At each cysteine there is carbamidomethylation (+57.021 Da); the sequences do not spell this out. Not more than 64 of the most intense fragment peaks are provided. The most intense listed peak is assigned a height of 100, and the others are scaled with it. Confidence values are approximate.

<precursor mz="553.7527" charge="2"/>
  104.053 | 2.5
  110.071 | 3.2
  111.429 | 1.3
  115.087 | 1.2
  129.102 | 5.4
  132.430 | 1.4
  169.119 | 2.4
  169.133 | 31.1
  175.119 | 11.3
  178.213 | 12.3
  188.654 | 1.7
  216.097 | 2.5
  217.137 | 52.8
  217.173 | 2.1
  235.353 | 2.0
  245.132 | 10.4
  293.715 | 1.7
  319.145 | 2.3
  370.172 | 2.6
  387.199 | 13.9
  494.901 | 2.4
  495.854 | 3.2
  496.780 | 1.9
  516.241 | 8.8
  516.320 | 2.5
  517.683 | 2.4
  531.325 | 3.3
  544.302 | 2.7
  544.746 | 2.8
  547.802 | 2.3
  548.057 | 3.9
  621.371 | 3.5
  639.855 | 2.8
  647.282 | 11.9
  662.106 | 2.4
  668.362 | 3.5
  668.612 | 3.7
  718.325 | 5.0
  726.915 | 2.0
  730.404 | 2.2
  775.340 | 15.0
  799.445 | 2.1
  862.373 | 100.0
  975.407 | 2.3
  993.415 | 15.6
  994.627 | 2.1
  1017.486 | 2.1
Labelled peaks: y1 175.119; y3 387.199; y4 516.241; y5 647.282; y6 718.325; y7 775.340; y8 862.373; y9 993.415; b2 245.132; y3-NH3 370.172; y9-H2O 975.407; a2 217.137; prec-H2O++ 544.746; internal SGA 216.097; Imm-M 104.053
Top hit: IMSGAMEPDR (firm, 99%)
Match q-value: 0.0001
Observed mass: 1105.491 Da

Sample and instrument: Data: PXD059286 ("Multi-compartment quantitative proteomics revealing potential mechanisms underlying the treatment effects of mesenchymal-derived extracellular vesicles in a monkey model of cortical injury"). The biological source of the sample is Macaca mulatta. Recorded for this sample: material: depleted plasma; health: cortical injury of primary motor cortex; time: 14 days after injury (before second infusion). Enzyme: trypsin. Acquisition details: instrument Orbitrap Fusion Lumos, fragmentation HCD.